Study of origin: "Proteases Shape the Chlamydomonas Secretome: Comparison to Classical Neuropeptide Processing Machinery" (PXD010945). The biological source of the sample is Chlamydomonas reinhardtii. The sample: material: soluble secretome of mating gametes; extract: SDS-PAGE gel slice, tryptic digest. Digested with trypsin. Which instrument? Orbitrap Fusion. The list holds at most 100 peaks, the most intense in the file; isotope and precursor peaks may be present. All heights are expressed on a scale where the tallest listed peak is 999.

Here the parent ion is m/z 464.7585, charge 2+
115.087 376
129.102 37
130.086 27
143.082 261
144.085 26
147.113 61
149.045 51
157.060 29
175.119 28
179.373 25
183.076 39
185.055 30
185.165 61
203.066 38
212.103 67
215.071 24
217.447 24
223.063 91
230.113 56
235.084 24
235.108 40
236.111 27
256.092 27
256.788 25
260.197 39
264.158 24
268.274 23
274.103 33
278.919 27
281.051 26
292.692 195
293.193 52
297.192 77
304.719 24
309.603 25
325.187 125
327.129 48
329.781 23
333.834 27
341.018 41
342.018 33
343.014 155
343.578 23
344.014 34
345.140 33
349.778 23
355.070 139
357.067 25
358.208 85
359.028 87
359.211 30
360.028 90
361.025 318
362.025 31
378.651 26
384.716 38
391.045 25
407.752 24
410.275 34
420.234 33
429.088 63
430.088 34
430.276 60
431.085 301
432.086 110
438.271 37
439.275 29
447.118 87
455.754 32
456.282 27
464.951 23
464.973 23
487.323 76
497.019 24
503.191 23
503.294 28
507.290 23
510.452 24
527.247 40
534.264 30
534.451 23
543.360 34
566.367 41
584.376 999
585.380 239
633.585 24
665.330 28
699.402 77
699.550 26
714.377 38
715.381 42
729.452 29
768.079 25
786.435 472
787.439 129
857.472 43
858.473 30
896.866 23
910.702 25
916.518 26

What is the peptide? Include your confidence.
* AASDPGGLLK: 99%

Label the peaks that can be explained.
- a2, 115.087
- y1-H2O, 129.102
- y1-NH3, 130.086
- b2, 143.082
- b2 M+1, 144.085
- y1, 147.113
- SD-H2O internal, 185.055
- SD internal, 203.066
- b3-H2O, 212.103
- b3, 230.113
- ASD-H2O internal, 256.092
- y2, 260.197
- ASD internal, 274.103
- y6 2+, 292.692
- y6 2+ M+1, 293.193
- PGGL internal, 325.187
- b4-H2O, 327.129
- b4, 345.140
- y8-H2O 2+, 384.716
- y9-H2O 2+, 420.234
- PGGLL internal, 438.271
- parent-H2O 2+, 455.754
- y5, 487.323
- y6, 584.376
- y6 M+1, 585.380
- y7, 699.402
- y8, 786.435
- y8 M+1, 787.439
- y9, 857.472
- y9 M+1, 858.473

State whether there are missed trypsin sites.
None present.

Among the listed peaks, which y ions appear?
y1, y2, y5, y6, y7, y8 and y9.